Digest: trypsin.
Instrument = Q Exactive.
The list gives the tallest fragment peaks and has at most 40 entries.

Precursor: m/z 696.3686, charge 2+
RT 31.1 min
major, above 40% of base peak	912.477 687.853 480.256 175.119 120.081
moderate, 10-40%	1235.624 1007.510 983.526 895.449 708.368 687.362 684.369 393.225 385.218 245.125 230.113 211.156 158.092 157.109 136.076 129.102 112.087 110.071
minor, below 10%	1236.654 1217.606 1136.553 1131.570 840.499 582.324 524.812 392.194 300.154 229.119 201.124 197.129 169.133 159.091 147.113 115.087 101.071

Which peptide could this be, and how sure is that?
* RVEGLEIDAFSR (near certain, 99%)

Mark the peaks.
{"112.087": "immonium R-NH3", "120.081": "immonium F", "157.109": "y1-H2O", "158.092": "y1-NH3", "175.119": "y1", "201.124": "int(VE-CO)", "229.119": "int(VE)", "245.125": "y2-NH3", "300.154": "int(EGL)", "385.218": "b3", "392.194": "y3-NH3", "480.256": "y4", "684.369": "b6", "687.362": "p-H2O++", "687.853": "p-NH3++", "708.368": "y6", "895.449": "b8-NH3", "912.477": "b8", "983.526": "b9", "1007.510": "y9", "1136.553": "y10", "1217.606": "b11", "1235.624": "y11"}